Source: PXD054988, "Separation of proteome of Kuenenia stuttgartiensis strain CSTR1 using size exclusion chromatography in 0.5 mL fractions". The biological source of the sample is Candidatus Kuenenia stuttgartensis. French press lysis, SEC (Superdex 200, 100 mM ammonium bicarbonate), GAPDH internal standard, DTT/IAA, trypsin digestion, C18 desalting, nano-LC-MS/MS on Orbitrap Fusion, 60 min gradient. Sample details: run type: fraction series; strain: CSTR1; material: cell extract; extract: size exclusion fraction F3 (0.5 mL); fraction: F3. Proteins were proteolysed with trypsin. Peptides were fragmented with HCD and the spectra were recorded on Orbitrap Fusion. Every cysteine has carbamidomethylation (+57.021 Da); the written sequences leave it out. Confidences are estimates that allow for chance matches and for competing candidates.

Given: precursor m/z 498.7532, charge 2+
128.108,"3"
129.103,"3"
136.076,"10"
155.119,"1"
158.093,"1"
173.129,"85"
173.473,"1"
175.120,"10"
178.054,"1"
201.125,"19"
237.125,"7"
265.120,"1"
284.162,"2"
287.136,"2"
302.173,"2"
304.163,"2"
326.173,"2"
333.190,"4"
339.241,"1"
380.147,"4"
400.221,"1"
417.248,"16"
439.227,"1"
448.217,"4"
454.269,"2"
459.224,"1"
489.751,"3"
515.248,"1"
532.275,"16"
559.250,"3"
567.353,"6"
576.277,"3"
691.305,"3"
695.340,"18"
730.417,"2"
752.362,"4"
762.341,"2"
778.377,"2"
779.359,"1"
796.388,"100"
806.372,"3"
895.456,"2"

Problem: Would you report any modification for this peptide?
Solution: The answer is no.

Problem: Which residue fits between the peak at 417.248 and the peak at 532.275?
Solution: The gap equals 115.027 and corresponds to aspartate (D), which has a residue mass of 115.027.

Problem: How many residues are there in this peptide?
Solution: 8 residues.

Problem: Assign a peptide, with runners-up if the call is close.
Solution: TVTYDLER
Certainty: very strong, 99%

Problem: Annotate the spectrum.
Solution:
- 136.076: immonium Y
- 158.093: y1-NH3
- 173.129: a2
- 175.120: y1
- 201.125: b2
- 237.125: int. TY-CO
- 265.120: int. TY
- 284.162: b3-H2O
- 287.136: y2-NH3
- 302.173: b3
- 304.163: y2
- 380.147: int. TYD
- 400.221: y3-NH3
- 417.248: y3
- 439.227: y7-H2O 2+
- 489.751: precursor-H2O 2+
- 515.248: y4-NH3
- 532.275: y4
- 695.340: y5
- 778.377: y6-H2O
- 779.359: y6-NH3
- 796.388: y6
- 895.456: y7

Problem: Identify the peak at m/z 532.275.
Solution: Assignment for m/z 532.275: y4, i.e. the last 4 residues (DLER), charge 1+.

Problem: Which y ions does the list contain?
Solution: y1, y2, y3, y4, y5, y6 and y7.